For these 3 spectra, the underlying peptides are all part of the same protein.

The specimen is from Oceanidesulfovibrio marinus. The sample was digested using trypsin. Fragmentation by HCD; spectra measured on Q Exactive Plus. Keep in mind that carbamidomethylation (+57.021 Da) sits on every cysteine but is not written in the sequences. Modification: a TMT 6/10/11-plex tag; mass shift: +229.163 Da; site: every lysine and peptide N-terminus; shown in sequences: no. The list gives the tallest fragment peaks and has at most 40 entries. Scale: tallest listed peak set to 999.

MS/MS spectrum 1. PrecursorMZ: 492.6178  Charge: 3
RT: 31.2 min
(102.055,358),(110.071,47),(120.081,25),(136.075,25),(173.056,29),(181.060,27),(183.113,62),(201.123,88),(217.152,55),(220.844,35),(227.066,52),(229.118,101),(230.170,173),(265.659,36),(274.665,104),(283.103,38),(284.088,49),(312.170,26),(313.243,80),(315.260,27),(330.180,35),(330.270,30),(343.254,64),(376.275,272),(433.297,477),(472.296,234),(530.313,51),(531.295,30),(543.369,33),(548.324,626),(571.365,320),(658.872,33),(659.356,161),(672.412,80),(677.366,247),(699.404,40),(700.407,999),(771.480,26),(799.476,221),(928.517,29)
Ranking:
1. IEVEVEN(deam)GK 99%
Fragment annotation: y1 376.275, y2 433.297, y2²⁺ 217.152, y3 548.324, y3²⁺ 274.665, y4 677.366, b1 343.254, b2 472.296, b3 571.365, b4 700.407, b5 799.476, b6 928.517, y3-H2O 530.313, y3-NH3 531.295, y4-H2O 659.356, y4-H2O²⁺ 330.180, a1 315.260, a3 543.369, a4 672.412, a5 771.480, int. N(deam)G 173.056, int. EV-CO 201.123, int. EV 229.118, imm(E) 102.055, cleaved tag 230.170

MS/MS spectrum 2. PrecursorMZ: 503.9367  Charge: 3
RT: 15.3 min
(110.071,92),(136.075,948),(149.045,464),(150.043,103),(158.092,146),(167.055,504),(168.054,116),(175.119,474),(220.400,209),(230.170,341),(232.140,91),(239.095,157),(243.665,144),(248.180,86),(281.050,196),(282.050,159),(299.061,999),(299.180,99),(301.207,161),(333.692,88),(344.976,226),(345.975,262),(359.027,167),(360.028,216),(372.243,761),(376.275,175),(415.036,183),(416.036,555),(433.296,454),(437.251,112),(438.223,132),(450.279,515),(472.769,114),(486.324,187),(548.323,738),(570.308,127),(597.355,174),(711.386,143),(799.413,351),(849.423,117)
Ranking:
1. AAPQSDYN(deam)GK 99%
Fragment annotation: y1 376.275, y2 433.296, y3 548.323, y4 711.386, b1 301.207, b2 372.243, b4 597.355, b6 799.413, imm(Y) 136.075, cleaved tag 230.170

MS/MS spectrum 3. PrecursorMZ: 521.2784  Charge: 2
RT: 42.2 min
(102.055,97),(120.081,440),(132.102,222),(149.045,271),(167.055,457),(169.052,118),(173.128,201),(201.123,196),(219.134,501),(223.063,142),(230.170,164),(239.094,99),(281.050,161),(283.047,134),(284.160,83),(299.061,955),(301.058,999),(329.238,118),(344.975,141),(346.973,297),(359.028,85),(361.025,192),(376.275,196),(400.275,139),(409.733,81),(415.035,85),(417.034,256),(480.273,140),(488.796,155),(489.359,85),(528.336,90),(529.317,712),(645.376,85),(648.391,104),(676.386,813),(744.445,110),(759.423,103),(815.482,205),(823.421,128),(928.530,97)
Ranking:
1. VAEFM(ox)SL 99%
Fragment annotation: y1 132.102, y2 219.134, b1 329.238, b2 400.275, b3 529.317, b4 676.386, b5 823.421, y2-H2O 201.123, b5-CH4SO 759.423, a4 648.391, imm(E) 102.055, imm(F) 120.081, cleaved tag 230.170

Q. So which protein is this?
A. Periplasmic [NiFe] hydrogenase large subunit (DQK91_07035, A0A6P1ZIP9).

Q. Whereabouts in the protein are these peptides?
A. AAPQSDYNGK (2-11), IEVEVENGK (26-34), VAEFMSL (242-248).

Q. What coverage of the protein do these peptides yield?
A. 5% of the protein: 26 of 554 residues.